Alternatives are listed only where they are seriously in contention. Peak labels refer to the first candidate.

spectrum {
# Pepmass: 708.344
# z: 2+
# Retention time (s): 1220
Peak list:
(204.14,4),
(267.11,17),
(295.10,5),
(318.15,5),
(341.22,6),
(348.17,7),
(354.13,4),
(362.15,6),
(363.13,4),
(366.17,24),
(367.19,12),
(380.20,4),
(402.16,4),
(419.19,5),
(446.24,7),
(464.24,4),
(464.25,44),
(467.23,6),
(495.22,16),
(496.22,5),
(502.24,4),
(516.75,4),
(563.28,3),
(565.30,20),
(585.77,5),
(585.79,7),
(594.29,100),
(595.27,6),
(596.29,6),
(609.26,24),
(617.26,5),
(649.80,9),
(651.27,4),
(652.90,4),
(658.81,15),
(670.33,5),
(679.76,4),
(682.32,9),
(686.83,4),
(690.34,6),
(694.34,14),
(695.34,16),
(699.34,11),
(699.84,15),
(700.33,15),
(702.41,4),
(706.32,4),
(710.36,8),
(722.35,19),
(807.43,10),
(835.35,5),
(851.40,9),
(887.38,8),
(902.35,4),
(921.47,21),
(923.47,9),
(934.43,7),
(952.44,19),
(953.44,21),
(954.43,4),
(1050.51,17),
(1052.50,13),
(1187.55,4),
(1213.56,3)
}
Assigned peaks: y2 (204.14), y4 (464.25), y5 (565.30), y6 (694.34), y7 (807.43), y8 (921.47), y9 (1050.51), y10 (1187.55), y10^2+ (594.29), y11^2+ (658.81), b3 (366.17), b4 (495.22), b5 (609.26), b6 (722.35), b7 (851.40), b8 (952.44), y4-18 (446.24), y9-18^2+ (516.75), y10-17^2+ (585.77), y11-18^2+ (649.80), b3-18 (348.17), b8-18 (934.43), a4 (467.23), p-18^2+ (699.34), p-17^2+ (699.84), internal EH (267.11), internal PYG (318.15), internal TPYG (419.19), b8 M+1 (953.44)
ID: VEHENIETPYGK (prob. 99%)
Modifications: none
Theoretical neutral mass: 1414.6729 Da
Explained intensity: 69%
Bonds covered: 9 of 11
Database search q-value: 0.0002
Precursor neutral mass: 1414.673 Da
Residues the ladder does not order: P9-Y10, G11-K12

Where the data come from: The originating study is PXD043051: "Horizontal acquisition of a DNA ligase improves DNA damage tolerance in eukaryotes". Taxonomy: Adineta vaga. Experimental condition: material: whole animal soluble protein extract. The proteins had been digested by trypsin. Analysis was carried out on timsTOF Pro.